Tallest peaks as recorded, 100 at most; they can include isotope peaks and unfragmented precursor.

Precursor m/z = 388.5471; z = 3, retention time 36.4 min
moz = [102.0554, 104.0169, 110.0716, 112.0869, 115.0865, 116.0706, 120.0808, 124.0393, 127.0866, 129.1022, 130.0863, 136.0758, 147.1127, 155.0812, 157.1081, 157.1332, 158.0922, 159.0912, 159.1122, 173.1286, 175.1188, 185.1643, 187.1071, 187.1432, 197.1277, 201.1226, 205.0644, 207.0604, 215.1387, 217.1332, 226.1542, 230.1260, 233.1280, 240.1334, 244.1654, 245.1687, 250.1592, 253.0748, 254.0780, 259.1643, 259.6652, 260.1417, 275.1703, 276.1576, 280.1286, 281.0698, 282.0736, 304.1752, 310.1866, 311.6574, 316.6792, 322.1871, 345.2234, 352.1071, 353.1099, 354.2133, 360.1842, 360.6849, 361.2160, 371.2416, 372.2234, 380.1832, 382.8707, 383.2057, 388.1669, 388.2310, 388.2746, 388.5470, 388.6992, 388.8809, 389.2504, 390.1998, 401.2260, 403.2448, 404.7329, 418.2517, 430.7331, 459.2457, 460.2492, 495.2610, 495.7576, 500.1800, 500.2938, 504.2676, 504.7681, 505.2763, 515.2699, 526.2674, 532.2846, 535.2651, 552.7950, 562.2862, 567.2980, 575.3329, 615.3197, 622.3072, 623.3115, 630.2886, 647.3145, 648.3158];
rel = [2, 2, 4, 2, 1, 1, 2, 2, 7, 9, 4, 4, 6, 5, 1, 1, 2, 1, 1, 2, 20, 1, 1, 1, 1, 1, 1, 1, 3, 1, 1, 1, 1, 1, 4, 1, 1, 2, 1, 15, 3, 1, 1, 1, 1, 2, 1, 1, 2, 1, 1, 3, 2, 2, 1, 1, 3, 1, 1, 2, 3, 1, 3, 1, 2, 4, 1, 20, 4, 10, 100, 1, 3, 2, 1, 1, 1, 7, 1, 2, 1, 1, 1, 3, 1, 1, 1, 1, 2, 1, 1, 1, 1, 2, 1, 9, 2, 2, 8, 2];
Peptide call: RFVEDVSRR (0.99)
Modifications: none
Molecular formula: C49H82N18O15
Calculated monoisotopic mass: 1162.6207 Da
Cleavages seen: 7 of 8
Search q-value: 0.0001
Ions assigned: y1 = 175.1188; y3 = 418.2517; y4^2+ = 259.1643; y5^2+ = 316.6792; y7^2+ = 430.7331; y8^2+ = 504.2676; b2 = 304.1752; b3 = 403.2448; b4 = 532.2846; b5 = 647.3145; b8^2+ = 495.2610; y1-H2O = 157.1081; y1-NH3 = 158.0922; y3-NH3 = 401.2260; y4-NH3 = 500.2938; y4-H2O^2+ = 250.1592; y5-NH3 = 615.3197; b5-NH3 = 630.2886; parent-NH3^3+ = 382.8707; parent^3+ = 388.5470; immonium E = 102.0554; immonium R-NH3 = 112.0869; immonium F = 120.0808; y4^2+ iso1 = 259.6652; parent-NH3^3+ iso1 = 383.2057; parent^3+ iso1 = 388.8809; y8^2+ iso1 = 504.7681; b5 iso1 = 648.3158

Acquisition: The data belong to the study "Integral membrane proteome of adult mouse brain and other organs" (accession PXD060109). The sample comes from Mus musculus. Recorded for this sample: genotype: wild type; material: intestine; extract: integral membrane fraction (carbonate-extracted); time: adult. Digest: trypsin.